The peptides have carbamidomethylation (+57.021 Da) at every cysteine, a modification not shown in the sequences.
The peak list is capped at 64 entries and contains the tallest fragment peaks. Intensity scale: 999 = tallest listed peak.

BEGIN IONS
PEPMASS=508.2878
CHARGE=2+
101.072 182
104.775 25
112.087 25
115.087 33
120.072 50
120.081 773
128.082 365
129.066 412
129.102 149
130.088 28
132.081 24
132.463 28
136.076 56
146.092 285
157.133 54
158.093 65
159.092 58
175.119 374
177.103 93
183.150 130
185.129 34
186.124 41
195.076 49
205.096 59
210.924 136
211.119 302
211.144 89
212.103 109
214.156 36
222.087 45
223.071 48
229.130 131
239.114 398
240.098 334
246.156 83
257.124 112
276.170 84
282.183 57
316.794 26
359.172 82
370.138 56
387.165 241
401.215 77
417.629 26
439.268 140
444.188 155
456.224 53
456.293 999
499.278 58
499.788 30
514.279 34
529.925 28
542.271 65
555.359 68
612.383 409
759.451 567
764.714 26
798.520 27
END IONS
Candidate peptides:
* QQFGVPIAR (high, 99%)
Modifications: none | Share of listed intensity explained: 68% | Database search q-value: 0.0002 | Protein match: Acyl-CoA dehydrogenase (H16_A1068, Q0KCR2) | Position in protein: 256-264
Peak annotations:
mz,ion
101.072,a1
112.087,imm(R-NH3)
120.081,imm(F)
157.133,IA-CO internal
158.093,y1-NH3
175.119,y1
177.103,FG-CO internal
183.150,PI-CO internal
185.129,IA internal
205.096,FG internal
211.144,PI internal
229.130,a2
239.114,b2-H2O
240.098,b2-NH3
246.156,y2
257.124,b2
282.183,PIA internal
387.165,b3-NH3
401.215,FGVP internal
439.268,y4-NH3
444.188,b4-NH3
456.293,y4
499.278,precursor-H2O++
542.271,b5-H2O
555.359,y5
612.383,y6
759.451,y7

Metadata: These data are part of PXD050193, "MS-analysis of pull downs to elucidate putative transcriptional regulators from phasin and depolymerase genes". Species: Cupriavidus necator H16. Conditions of this sample: strain: Re2058/pCB113 (derived from H16); material: promoter pull-down eluate from crude protein extract; medium: mineral salts medium with canola oil and urea; treatment: promoter DNA pull-down. Digest: trypsin. Which instrument? Q Exactive HF. The software merged each recognised isotope cluster into one peak at charge 1.